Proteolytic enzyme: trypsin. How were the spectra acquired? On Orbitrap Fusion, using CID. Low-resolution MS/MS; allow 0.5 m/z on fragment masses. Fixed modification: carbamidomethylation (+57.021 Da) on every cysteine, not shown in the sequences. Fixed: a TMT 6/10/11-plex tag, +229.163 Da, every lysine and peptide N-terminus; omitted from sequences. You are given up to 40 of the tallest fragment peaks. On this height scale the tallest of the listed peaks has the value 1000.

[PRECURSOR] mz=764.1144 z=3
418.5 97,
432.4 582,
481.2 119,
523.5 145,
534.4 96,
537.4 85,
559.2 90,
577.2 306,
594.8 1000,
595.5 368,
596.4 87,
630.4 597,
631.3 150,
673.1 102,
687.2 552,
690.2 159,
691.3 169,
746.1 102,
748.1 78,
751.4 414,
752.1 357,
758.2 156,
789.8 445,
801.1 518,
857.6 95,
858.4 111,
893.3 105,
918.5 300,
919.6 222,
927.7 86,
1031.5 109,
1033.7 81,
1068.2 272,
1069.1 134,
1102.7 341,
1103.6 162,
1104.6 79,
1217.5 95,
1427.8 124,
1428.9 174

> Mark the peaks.
432.4 b3++; 481.2 b4++; 537.4 b5++; 577.2 y5+; 594.8 b6++; 630.4 b7++; 687.2 b8++; 690.2 y6+; 751.4 b9++; 758.2 precursor-H2O+++; 789.8 y7+; 801.1 b10++; 857.6 b11++; 893.3 b12++; 918.5 y8+; 919.6 y8+ isotope; 927.7 b13-H2O++; 1031.5 y9+; 1102.7 y10+; 1103.6 y10+ isotope; 1217.5 y11+; 1427.8 y13+

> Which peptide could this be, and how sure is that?
#1 KFEPLDALEVLASLMR | 99%